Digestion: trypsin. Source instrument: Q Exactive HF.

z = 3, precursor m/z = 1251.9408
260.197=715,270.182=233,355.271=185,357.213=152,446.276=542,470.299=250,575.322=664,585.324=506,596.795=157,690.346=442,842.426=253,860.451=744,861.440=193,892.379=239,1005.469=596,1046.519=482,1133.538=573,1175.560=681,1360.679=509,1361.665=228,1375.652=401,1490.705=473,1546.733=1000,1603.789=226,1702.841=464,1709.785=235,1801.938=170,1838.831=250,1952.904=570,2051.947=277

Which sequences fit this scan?
IKLDDEQYGALEDLVVNEYGEGKEADAVDEWLK
Match probability: 0.99
Also possible: none

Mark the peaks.
260.197 (y2), 355.271 (b3), 357.213 (internal KLD), 446.276 (y3), 470.299 (b4), 575.322 (y4), 585.324 (b5), 690.346 (y5), 842.426 (b7), 860.451 (y7), 1005.469 (b8), 1046.519 (y9), 1133.538 (b10), 1175.560 (y10), 1360.679 (y12), 1375.652 (b12), 1490.705 (b13), 1546.733 (y14), 1603.789 (b14), 1702.841 (b15), 1709.785 (y15), 1801.938 (b16), 1838.831 (y16), 1952.904 (y17), 2051.947 (y18)

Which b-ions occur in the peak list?
b3, b4, b5, b7, b8, b10, b12, b13, b14, b15 and b16.